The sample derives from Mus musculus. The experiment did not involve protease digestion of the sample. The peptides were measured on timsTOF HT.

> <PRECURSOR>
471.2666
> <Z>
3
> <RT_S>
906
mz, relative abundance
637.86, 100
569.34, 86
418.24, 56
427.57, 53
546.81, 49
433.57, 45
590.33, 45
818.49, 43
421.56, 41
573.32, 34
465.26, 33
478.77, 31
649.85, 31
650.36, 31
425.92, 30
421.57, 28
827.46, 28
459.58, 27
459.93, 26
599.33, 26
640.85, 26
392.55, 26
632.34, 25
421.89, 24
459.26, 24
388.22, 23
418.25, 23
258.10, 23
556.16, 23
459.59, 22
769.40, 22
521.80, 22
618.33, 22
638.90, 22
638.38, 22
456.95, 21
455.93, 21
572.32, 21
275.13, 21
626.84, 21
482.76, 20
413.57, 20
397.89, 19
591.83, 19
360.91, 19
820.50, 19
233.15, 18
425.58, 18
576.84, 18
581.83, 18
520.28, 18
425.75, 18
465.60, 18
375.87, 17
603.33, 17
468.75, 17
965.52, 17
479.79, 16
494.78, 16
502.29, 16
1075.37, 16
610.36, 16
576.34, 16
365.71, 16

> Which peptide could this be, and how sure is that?
HHLRVSFSKSTI (99%)

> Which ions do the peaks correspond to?
233.15: y2; 275.13: b2; 365.71: b6++; 425.58: y11+++; 465.26: p-H2O+++; 482.76: b8++; 546.81: b9++; 569.34: y10++; 590.33: b10++; 632.34: b11-NH3++; 637.86: y11++; 640.85: b11++; 769.40: y7